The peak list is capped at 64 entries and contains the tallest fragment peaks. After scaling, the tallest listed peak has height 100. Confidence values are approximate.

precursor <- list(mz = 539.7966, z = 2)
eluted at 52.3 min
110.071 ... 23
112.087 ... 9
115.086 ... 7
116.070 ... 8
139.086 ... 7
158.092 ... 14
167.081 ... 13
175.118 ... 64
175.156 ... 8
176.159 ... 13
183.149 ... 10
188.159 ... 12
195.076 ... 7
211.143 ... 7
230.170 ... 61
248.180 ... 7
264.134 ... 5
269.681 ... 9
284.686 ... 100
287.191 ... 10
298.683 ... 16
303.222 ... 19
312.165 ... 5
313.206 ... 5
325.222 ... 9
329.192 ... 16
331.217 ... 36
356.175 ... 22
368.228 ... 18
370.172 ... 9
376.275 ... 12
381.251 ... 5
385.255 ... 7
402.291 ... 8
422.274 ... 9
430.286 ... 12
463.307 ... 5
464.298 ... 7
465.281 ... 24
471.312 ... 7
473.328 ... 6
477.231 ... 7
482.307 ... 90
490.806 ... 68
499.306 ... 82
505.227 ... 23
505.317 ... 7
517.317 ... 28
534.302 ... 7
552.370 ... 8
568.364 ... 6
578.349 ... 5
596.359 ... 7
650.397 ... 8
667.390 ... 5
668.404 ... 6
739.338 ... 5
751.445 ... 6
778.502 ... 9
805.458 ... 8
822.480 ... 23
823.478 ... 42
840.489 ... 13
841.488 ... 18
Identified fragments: 175.118 -> y1; 385.255 -> y3; 482.307 -> y4; 331.217 -> b1; 430.286 -> b2; 158.092 -> y1-NH3; 368.228 -> y3-NH3; 464.298 -> y4-H2O; 465.281 -> y4-NH3; 650.397 -> y6-H3PO4; 499.306 -> b3-H3PO4; 596.359 -> b4-H3PO4; 303.222 -> a1; 402.291 -> a2; 490.806 -> prec-H3PO4^2+; 183.149 -> PI-CO internal; 211.143 -> PI internal; 112.087 -> Imm-R-NH3; 230.170 -> cleaved tag
Suggested sequence: (tmt)-TVS(ph)PPIR
Reliability: 0.99
PTMs: a TMT 6/10/11-plex tag on the N-terminus and phosphorylation on S3 | Calculated monoisotopic mass: 1077.5787 Da | Bonds covered: 5 of 6 | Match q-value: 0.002 | Species: Homo sapiens | Stretches of unproven order: P5-I6

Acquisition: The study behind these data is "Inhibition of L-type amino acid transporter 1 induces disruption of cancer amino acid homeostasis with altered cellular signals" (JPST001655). The sample under study is from Homo sapiens. Sample conditions: material: biliary tract cancer cells; strain: KKU-055; time: 30 min; extract: Fe(III)-IMAC phosphopeptide enrichment. Digestion protease: trypsin. Instrument of acquisition: Q Exactive.